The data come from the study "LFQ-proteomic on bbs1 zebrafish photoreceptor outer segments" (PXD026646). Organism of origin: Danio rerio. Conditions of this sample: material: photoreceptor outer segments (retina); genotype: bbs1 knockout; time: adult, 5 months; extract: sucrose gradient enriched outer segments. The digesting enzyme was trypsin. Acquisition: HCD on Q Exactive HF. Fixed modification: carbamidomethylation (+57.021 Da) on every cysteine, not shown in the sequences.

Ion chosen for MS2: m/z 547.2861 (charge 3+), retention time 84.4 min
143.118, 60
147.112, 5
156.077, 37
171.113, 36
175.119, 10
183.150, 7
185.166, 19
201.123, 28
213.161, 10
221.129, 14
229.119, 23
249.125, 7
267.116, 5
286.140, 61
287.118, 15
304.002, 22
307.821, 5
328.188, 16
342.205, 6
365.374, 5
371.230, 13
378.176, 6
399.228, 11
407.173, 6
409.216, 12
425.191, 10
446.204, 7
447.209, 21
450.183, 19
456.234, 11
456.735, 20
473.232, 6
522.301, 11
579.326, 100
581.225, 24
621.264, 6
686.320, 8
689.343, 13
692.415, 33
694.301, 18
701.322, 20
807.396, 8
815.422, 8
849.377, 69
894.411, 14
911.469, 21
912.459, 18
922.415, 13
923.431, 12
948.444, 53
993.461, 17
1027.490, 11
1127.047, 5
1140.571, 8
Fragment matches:
175.119	y1
409.216	y3
522.301	y4
579.326	y5
692.415	y6
621.264	b5
849.377	b7
425.191	b7++
948.444	b8
328.188	internal LDV
371.230	internal IGLS
Top hit: YGREDLDVIGLSFR
Estimated confidence: 0.65
Other contenders: YGREDLDVLGLSFR, probability 0.35
Measured neutral mass: 1638.836 Da